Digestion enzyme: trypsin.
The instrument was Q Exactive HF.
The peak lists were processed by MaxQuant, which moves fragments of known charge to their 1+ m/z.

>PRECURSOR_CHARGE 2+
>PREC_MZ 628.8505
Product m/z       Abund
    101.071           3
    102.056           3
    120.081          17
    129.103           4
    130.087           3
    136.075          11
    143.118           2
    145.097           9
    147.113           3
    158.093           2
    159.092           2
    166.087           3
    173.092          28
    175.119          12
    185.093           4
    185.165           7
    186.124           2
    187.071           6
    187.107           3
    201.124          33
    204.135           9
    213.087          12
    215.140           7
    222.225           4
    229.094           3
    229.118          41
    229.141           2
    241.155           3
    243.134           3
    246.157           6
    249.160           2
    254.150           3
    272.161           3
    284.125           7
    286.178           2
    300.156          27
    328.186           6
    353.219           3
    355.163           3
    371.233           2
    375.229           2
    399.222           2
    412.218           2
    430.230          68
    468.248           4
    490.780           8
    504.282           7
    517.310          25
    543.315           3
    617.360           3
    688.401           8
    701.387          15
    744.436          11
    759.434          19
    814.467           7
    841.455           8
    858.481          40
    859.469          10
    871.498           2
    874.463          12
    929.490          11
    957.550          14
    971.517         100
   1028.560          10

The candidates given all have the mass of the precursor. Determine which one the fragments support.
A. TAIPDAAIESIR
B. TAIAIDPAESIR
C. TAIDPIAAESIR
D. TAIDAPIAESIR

A
Matched b and y ion counts: 10 for A, 6 for B, 7 for C and 7 for D.

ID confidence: 0.90
Ions assigned: y9 = 971.52; b2 = 173.09; y7 = 759.43; y1 = 175.12; y8 = 874.46; a2 = 145.10; y6 = 688.40; y4 = 504.28; internal PDA = 284.13; internal PDAAI = 468.25; imm(E) = 102.06; y5 = 617.36; internal PDAA = 355.16; y1-NH3 = 158.09; y3 = 375.23; b3 = 286.18
Probably co-isolated: ADLVNNLGTIAR [z=2] - b2 = 187.07; y2 = 246.16; b3 = 300.16; b4 = 399.22; y5 = 517.31; y7 = 744.44; y8 = 858.48; y9 = 957.55